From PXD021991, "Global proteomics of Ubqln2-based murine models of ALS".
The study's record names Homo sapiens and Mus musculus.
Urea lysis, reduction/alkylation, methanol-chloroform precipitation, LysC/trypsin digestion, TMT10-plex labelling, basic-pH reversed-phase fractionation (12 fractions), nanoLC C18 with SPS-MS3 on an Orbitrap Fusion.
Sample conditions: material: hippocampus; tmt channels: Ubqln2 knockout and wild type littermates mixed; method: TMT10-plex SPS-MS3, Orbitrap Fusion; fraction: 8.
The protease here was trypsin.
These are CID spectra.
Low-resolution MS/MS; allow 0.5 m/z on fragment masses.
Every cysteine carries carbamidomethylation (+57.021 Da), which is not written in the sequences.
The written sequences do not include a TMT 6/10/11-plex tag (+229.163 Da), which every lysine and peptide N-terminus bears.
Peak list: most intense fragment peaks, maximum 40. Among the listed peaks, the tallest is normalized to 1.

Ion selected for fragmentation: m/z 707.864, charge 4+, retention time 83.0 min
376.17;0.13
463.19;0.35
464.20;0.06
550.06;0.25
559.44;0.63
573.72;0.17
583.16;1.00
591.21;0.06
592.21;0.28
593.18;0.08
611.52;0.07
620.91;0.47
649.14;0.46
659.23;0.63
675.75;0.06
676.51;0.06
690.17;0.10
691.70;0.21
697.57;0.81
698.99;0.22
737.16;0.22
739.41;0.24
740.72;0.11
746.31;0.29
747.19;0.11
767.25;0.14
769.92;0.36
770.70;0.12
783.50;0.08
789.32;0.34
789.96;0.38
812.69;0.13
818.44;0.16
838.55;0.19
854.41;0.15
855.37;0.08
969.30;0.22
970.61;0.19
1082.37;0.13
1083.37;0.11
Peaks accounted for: 376.17 -> y(1) +K; 463.19 -> y(2) +S; 592.21 -> y(3) +E; 739.41 -> y(4) +F; 854.41 -> y(5) +D; 969.30 -> y(6) +D; 1082.37 -> y(7) +I; 550.06 -> y(13)+++; 591.21 -> b(9)++; 649.14 -> b(10)++ +N[Deamidated]; 769.92 -> b(13)++ +GGQ; 838.55 -> b(14)++ +H; 559.44 -> b(14)+++; 583.16 -> b(15)+++ +A; 620.91 -> b(16)+++ +I; 659.23 -> b(17)+++ +D; 697.57 -> b(18)+++ +D; 818.44 -> b(21)+++ +FES; 767.25 -> b(6)-NH3 or y(12)++; 464.20 -> y(2) iso1; 593.18 -> y(3) iso1; 855.37 -> y(5) iso1; 1083.37 -> y(7) iso1
Call: SQQPGGQLRN[Deamidated]GGQHAIDDFESK
P(correct): 90%
Other candidates: SQQPGGQLRNGGQ[Deamidated]HAIDDFESK (prob. 5%)
Positional isomers that this scan does not fully resolve.
Share of listed intensity explained: 71%
Cleavages seen: 11 of 21
Source protein: WAS/WASL-interacting protein family member 3 (Wipf3, P0C7L0)
Location: 401-422